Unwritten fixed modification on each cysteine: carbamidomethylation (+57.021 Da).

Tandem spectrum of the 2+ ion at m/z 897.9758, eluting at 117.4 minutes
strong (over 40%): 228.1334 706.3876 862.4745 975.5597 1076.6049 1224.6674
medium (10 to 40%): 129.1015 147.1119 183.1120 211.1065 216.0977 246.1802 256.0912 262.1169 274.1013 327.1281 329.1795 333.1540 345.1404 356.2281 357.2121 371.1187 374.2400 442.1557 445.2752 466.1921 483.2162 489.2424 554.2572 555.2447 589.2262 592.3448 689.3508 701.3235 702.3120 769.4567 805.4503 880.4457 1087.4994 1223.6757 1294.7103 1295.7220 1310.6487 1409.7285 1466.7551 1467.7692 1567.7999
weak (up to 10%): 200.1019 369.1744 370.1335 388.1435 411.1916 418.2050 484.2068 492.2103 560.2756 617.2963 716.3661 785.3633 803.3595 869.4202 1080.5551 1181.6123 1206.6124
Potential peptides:
* LNTGDAFTLGVNFAQVK, near certain
Modified residues: none; Chemical formula: C81H127N21O25; Calculated mass: 1793.9312 Da; Matched intensity: 73%; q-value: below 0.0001; Protein's organism: Mytilus edulis; Neutral mass: 1793.937 Da; Order not shown by the fragments: L1-N2
Fragment annotation: y1-H2O = 129.1015; y1 = 147.1119; AQ internal = 200.1019; b2-NH3 = 211.1065; NT internal = 216.0977; b2 = 228.1334; y2 = 246.1802; TGD-H2O internal = 256.0912; NF internal = 262.1169; TGD internal = 274.1013; b3 = 329.1795; NFA internal = 333.1540; TGDA internal = 345.1404; y3-H2O = 356.2281; y3-NH3 = 357.2121; b4-NH3 = 369.1744; y3 = 374.2400; NTGD internal = 388.1435; GVNF internal = 418.2050; y4 = 445.2752; b5-H2O = 483.2162; b5-NH3 = 484.2068; b6-H2O = 554.2572; b6-NH3 = 555.2447; y5 = 592.3448; y6-NH3 = 689.3508; b7-H2O = 701.3235; b7-NH3 = 702.3120; y6 = 706.3876; b8-NH3 = 803.3595; y7 = 805.4503; y8 = 862.4745; y9 = 975.5597; y10 = 1076.6049; y11 = 1223.6757; y12 = 1294.7103; y12 isotope = 1295.7220; y13 = 1409.7285; y14 = 1466.7551; y14 isotope = 1467.7692; y15 = 1567.7999

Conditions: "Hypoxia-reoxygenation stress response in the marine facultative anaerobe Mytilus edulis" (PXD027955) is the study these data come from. Organism(s): Mytilus edulis. Experimental condition: material: digestive gland mitochondria; extract: phosphoprotein enrichment; treatment: normoxic control. Enzyme: trypsin. The mass spectrometer used for acquisition was Q Exactive.